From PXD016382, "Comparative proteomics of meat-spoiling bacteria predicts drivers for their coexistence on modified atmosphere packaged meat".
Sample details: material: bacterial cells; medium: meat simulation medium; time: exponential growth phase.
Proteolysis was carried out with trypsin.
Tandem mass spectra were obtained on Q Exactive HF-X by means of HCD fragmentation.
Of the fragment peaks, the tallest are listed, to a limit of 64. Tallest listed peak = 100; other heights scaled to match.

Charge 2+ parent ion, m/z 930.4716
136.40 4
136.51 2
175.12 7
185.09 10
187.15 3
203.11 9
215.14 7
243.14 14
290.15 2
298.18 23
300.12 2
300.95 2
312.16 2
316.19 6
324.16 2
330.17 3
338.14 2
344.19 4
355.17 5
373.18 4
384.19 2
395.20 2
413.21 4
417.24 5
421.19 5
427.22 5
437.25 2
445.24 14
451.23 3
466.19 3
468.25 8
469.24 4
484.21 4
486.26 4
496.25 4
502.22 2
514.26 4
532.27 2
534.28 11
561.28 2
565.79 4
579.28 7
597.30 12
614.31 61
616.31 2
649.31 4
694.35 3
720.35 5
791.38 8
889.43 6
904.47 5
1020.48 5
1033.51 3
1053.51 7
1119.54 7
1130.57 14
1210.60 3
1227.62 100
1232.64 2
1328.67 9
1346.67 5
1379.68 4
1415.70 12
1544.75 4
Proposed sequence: TTLESTPPELAADIMDR, 99%
Modified residues: none; Molecular formula: C78H130N20O30S; Explained intensity: 78%; Backbone bonds with an ion: 15 of 16; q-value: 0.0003; Source protein: Cell shape-determining protein MreB (mreB, A0A1D2KDI7); Organism: Brochothrix thermosphacta
Peak assignments: 175.12 y1; 290.15 y2; 421.19 y3; 534.28 y4; 649.31 y5; 720.35 y6; 791.38 y7; 904.47 y8; 1033.51 y9; 1130.57 y10; 565.79 y10^2+; 1227.62 y11; 614.31 y11^2+; 1328.67 y12; 1415.70 y13; 1544.75 y14; 203.11 b2; 316.19 b3; 445.24 b4; 532.27 b5; 1210.60 y11-NH3; 185.09 b2-H2O; 298.18 b3-H2O; 427.22 b4-H2O; 514.26 b5-H2O; 417.24 a4; 187.15 internal TL-CO; 215.14 internal TL; 243.14 internal LE; 312.16 internal LES-H2O; 324.16 internal PPE; 330.17 internal LES; 344.19 internal TLE; 437.25 internal PPEL; 597.30 internal PELAAD
Looks chimeric with: ASAATINIVMPYYGYAR, 2+, precursor 930.98. Ions: 889.43 y7; 1020.48 y8; 1119.54 y9; 1346.67 y11